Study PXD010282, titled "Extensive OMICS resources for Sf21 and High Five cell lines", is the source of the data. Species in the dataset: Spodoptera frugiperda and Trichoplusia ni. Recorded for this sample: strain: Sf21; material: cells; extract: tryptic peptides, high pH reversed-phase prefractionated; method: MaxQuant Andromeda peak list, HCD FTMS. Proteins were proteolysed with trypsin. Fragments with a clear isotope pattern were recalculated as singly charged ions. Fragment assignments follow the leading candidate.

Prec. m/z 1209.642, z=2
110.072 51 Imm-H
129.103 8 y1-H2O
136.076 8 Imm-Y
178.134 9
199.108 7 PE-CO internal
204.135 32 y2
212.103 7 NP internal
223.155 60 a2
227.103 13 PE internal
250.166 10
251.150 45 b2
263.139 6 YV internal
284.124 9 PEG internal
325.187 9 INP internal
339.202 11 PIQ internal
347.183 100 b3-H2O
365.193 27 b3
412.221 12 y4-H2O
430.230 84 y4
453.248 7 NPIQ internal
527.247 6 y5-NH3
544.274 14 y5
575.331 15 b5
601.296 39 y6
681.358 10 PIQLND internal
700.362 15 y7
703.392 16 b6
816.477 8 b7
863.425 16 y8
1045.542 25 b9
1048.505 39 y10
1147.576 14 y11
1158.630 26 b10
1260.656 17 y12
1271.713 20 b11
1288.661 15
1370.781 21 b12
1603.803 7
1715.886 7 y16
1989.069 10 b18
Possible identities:
1) HINPIQLNDILVGQYVGNPEGK (prob. 99%)
Molecular formula: C108H172N30O33
Explained intensity: 95%
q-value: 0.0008
Observed mass: 2417.269 Da